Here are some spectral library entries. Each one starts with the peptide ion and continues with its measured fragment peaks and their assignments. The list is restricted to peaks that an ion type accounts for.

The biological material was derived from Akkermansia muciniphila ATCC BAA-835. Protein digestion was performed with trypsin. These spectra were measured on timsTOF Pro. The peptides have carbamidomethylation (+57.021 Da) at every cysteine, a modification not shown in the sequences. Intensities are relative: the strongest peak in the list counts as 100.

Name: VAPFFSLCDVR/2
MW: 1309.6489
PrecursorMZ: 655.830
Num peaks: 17
217.135 6 int(PF-CO)
245.127 7 int(PF)
274.188 3 y2+
389.213 2 y3+
392.195 5 int(PFF)
479.226 3 int(PFFS)
549.244 9 y4+
562.298 2 b5+
592.313 3 int(PFFSL)
606.293 5 y10++
606.798 7 y10++ iso1
662.325 9 y5+
749.357 23 y6+
896.424 24 y7+
1043.494 11 y8+
1140.546 100 y9+
1211.591 2 y10+
Probability: 0.99

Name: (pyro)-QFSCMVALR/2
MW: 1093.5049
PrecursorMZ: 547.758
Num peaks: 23
231.114 3 a2+
271.172 2 y2-NH3+
288.205 14 y2+
302.154 3 int(MVA)
318.147 4 a3+
341.230 4 y3-H2O+
342.214 6 y3-NH3+
346.134 2 b3+
359.239 90 y3+
379.106 3 int(SCM)
441.281 6 y4-NH3+
458.306 100 y4+
478.176 7 a4+
488.161 20 b4-H2O+
506.169 26 b4+
589.345 98 y5+
637.210 7 b5+
708.277 2 a6+
736.273 8 b6+
749.376 47 y6+
807.312 2 b7+
819.382 2 y7-NH3+
836.408 19 y7+
Probability: 0.99

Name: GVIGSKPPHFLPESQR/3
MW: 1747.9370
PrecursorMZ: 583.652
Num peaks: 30
235.118 1 int(PH)
270.177 3 b3+
308.656 2 y5++
327.204 2 b4+
365.202 2 y6++
370.210 2 int(GSKP)
390.212 2 y3+
479.237 4 int(PPHF)
531.623 16 y14+++
542.336 2 b6+
564.647 2 y15+++
567.329 4 b11++
599.276 2 y5-NH3+
616.303 56 y5+
729.387 16 y6+
736.433 2 b8+
788.432 1 y14-NH3++
846.459 2 y15++
873.492 15 b9+
876.460 10 y7+
1020.561 16 b10+
1110.575 11 y9+
1189.612 4 y10-H2O+
1207.618 58 y10+
1335.714 3 y11+
1422.739 9 y12+
1461.744 8 y13-H2O+
1479.767 84 y13+
1592.856 45 y14+
1748.942 100 prec+
Probability: 0.99